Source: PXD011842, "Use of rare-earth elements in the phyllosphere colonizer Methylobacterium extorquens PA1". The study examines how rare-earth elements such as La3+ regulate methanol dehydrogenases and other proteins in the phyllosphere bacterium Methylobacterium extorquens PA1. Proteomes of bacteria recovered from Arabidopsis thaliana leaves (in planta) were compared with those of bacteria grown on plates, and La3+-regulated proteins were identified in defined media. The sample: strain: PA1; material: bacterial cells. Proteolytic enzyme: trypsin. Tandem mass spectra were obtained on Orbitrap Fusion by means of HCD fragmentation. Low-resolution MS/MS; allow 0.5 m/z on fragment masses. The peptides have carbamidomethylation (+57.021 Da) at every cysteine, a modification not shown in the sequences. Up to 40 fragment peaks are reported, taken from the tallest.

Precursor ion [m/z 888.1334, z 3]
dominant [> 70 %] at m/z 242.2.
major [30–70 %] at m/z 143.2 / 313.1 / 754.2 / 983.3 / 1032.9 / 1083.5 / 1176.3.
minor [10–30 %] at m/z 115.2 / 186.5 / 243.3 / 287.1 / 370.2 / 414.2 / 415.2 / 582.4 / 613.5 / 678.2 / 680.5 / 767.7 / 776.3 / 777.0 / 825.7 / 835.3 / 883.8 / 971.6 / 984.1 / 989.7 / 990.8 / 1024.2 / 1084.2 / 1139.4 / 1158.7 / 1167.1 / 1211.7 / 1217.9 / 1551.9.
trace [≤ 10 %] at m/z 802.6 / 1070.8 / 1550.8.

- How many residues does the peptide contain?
  25 residues.

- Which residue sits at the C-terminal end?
  Lysine, symbol K.

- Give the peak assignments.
  414.2	y4
613.5	y6
971.6	y9
1070.8	y10
678.2	y12^2
1550.8	y14
776.3	y14^2
825.7	y15^2
983.3	y18^2
1032.9	y19^2
1083.5	y20^2
143.2	b1
242.2	b2
313.1	b3
370.2	b4
582.4	b6-NH3
680.5	b7-H2O

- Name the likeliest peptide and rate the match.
    (carb)-VVAGQTVTVDVPVHFVNEDQAPGIK (90%)

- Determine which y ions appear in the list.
  y4, y6, y9, y10, y12, y14, y15, y18, y19 and y20.

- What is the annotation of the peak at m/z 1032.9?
  m/z 1032.9 is labelled y19^2, which refers to the last 19 residues (VTVDVPVHFVNEDQAPGIK), charge 2+.

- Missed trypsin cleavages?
  Zero.

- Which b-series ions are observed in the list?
  b1, b2, b3 and b4.